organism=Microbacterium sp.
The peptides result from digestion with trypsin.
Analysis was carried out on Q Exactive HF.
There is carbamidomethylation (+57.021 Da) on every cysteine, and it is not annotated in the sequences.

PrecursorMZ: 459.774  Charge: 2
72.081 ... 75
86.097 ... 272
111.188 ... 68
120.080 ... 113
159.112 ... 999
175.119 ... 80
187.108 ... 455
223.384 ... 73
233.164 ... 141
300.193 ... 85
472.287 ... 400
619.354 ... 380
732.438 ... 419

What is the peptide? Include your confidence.
SVLFSPLR, firm

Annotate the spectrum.
72.081 is imm(V) | 86.097 is imm(L/I) | 120.080 is imm(F) | 159.112 is a(2) | 175.119 is y(1) | 187.108 is b(2) | 300.193 is b(3) | 472.287 is y(4) | 619.354 is y(5) | 732.438 is y(6)

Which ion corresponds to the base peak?
m/z 159.112 is assigned as a(2), that is, the first 2 residues (SV), charge 1+, minus CO.

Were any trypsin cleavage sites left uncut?
None.

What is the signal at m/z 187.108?
m/z 187.108: b(2), the first 2 residues (SV), charge 1+.

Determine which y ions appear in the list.
y1, y4, y5 and y6.